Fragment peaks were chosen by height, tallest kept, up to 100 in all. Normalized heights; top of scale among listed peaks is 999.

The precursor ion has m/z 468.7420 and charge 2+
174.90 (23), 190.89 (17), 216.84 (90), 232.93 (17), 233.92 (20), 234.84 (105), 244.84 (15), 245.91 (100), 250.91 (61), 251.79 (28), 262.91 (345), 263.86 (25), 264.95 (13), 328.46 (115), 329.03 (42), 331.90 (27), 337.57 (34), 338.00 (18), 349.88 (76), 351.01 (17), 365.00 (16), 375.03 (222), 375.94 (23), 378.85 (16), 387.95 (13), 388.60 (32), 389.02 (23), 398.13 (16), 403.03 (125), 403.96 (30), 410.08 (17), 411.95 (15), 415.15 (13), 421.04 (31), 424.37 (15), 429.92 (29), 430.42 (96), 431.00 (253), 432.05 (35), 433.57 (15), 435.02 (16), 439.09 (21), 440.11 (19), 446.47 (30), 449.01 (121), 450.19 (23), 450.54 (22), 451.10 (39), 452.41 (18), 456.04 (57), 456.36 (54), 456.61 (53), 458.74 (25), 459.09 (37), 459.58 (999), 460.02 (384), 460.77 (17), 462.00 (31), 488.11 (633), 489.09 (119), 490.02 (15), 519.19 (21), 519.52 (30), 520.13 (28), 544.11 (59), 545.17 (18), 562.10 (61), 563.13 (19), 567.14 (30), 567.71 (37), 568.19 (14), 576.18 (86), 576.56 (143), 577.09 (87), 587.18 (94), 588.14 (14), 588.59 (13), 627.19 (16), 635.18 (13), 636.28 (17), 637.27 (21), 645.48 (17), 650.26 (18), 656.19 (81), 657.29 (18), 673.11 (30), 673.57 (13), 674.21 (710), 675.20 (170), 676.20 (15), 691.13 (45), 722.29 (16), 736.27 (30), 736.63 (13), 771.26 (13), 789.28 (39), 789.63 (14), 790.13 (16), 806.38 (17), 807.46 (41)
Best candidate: FDSVLEAR, probability 0.99
Chemical formula: C41H65N11O14 | Precursor error: -1.9 ppm | Explained intensity: 64% | Cleavages seen: 7 of 7 | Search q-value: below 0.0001 | Neutral mass: 935.469 Da
Peak labels: 174.90 y1+, 234.84 a2+, 245.91 y2+, 262.91 b2+, 331.90 b3-H2O+, 349.88 b3+, 351.01 b3+ isotope, 375.03 y3+, 375.94 y3+ isotope, 421.04 a4+, 431.00 b4-H2O+, 432.05 b4-H2O+ isotope, 449.01 b4+, 450.19 b4+ isotope, 459.58 precursor-H2O++, 488.11 y4+, 489.09 y4+ isotope, 544.11 b5-H2O+, 545.17 b5-H2O+ isotope, 562.10 b5+, 563.13 b5+ isotope, 587.18 y5+, 588.14 y5+ isotope, 656.19 y6-H2O+, 657.29 y6-H2O+ isotope, 673.11 b6-H2O+, 674.21 y6+, 675.20 y6+ isotope, 691.13 b6+, 789.28 y7+

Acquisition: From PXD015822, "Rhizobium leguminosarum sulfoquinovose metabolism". Sample species: Rhizobium cf. leguminosarum. The sample: material: whole cell lysate; treatment: sulfoquinovose. Protein cleavage by trypsin. Acquisition details: instrument LTQ Orbitrap Elite, fragmentation CID. Low-resolution MS/MS; allow 0.5 m/z on fragment masses.